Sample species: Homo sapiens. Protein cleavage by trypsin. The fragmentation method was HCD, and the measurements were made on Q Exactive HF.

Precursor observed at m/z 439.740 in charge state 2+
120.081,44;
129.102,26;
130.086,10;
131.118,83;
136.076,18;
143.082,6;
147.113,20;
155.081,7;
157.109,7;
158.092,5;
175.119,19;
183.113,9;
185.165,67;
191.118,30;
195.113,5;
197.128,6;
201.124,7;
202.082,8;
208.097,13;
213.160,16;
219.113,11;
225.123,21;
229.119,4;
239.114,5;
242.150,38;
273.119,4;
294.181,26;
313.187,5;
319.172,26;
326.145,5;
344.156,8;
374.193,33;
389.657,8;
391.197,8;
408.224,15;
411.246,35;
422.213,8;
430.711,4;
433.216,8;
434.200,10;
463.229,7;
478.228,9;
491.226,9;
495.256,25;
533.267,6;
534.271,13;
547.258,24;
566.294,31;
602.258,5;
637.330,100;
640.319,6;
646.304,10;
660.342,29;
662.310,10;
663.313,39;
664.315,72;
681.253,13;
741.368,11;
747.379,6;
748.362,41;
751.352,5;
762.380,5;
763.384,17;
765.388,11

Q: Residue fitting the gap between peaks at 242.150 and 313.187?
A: The residue mass of alanine (A) is 71.037, which matches the gap of 71.037.

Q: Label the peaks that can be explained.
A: 147.113 y1 +K, 294.181 y2 +F, 408.224 y3 +N, 495.256 y4 +S, 566.294 y5 +A, 637.330 y6 +A, 319.172 y6^2, 765.388 y7 +Q, 242.150 b2 +LQ, 313.187 b3 +A, 129.102 y1-H2O, 130.086 y1-NH3, 391.197 y3-NH3, 478.228 y4-NH3, 747.379 y7-H2O, 748.362 y7-NH3, 374.193 y7-H2O^2, 225.123 b2-NH3, 273.119 internal ASN, 344.156 internal AASN, 120.081 imm. F

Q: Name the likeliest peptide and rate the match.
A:
- LQAASNFK, very strong

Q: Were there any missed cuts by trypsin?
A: Missed sites: 0.

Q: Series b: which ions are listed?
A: b2 and b3.